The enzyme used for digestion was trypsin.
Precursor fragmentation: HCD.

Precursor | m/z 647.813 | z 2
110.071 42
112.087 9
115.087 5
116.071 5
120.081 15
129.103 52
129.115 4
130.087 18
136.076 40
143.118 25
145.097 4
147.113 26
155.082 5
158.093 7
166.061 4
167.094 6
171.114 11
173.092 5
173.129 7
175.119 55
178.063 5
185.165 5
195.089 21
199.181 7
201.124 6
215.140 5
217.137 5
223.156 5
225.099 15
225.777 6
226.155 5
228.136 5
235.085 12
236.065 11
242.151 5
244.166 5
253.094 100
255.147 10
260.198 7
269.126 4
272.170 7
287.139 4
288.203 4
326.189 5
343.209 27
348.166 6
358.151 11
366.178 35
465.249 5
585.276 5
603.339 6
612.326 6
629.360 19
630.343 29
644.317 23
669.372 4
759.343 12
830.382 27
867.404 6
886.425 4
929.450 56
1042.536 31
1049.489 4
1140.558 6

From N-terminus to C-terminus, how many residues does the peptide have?
Peptide length = 11 residues.

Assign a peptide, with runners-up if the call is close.
- N[+0.9840]HIVADWDAPR: 0.99

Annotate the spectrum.
175.119 y1, 272.170 y2, 343.209 y3, 644.317 y5, 759.343 y6, 830.382 y7, 929.450 y8, 1042.536 y9, 253.094 b2, 366.178 b3, 465.249 b4, 158.093 y1-NH3, 255.147 y2-NH3, 235.085 b2-H2O, 236.065 b2-NH3, 348.166 b3-H2O, 225.099 a2, 143.118 internal VA-CO, 171.114 internal VA, 110.071 immonium H, 112.087 immonium R-NH3, 129.115 immonium R

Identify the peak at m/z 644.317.
Identity of m/z 644.317: y5 - the last 5 residues (WDAPR), charge 1+.

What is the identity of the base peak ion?
m/z: 253.094 | Ion: b2 | Description: the first 2 residues (NH), charge 1+

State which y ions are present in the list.
y1, y2, y3, y5, y6, y7, y8 and y9.